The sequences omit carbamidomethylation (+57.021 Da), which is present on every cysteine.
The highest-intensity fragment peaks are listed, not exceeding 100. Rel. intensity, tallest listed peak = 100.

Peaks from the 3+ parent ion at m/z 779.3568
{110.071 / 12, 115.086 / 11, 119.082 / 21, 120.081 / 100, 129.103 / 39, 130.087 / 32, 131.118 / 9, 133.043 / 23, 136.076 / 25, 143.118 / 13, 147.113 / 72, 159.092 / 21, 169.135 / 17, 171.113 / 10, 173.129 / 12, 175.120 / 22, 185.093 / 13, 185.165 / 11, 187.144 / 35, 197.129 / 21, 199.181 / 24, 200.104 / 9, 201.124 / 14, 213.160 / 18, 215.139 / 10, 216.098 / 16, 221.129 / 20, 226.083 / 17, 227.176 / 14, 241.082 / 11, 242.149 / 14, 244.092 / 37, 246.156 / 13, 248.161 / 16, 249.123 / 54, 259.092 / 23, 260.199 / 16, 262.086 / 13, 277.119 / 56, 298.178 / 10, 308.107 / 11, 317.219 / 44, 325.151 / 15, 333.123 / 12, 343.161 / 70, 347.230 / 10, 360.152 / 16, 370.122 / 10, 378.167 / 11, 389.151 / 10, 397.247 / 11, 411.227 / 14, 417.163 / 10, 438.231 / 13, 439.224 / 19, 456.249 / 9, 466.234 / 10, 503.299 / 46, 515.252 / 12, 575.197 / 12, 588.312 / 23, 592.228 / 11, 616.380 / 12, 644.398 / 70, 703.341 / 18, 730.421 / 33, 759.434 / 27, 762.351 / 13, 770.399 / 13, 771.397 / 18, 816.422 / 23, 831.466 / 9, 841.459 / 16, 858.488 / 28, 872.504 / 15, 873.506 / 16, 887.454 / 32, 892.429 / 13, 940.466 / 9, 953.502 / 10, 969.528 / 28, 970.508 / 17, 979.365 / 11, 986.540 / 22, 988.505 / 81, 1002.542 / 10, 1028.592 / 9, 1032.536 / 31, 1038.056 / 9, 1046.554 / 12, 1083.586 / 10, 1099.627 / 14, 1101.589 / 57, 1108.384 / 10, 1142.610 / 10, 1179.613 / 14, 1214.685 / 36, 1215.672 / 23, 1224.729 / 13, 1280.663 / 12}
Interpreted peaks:
ion	m/z
a2	115.086
y1-H2O	129.103
y1-NH3	130.087
y1	147.113
immonium W	159.092
b3	200.104
y2	260.199
y3	317.219
y4	503.299
b6-NH3	575.197
b6	592.228
y5	616.380
y6	730.421
y7-NH3	841.459
y7	858.488
y8-NH3	969.528
b9	979.365
y8	986.540
y9	1099.627
b10	1108.384
Best candidate: AAGMNM[Oxidation]EEEEELQQNLWGLK, 55% / AAGM[Oxidation]NMEEEEELQQNLWGLK, 45%
Source protein: Translation initiation factor eIF2B subunit epsilon (EIF2B5, Q13144)
Species: Homo sapiens
Measured neutral mass: 2335.049 Da

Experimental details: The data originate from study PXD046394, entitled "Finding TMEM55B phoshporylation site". The sample comes from Homo sapiens. GFP-Trap immunoprecipitation from U2OS lysates, SDS-PAGE, and excision of gel bands. Proteins were reduced with TCEP, alkylated with chloroacetamide and digested with chymotrypsin. Analysed by nanoLC on an Orbitrap Fusion Lumos; phosphosites scored with Mascot/ptmRS. Sample conditions: strain: U2OS; material: cells; genotype: TMEM55B wild type-GFP expression (adenovirus); extract: GFP pull-down, gel band, chymotrypsin digest. Tandem mass spectra were obtained on Orbitrap Fusion Lumos by means of HCD fragmentation.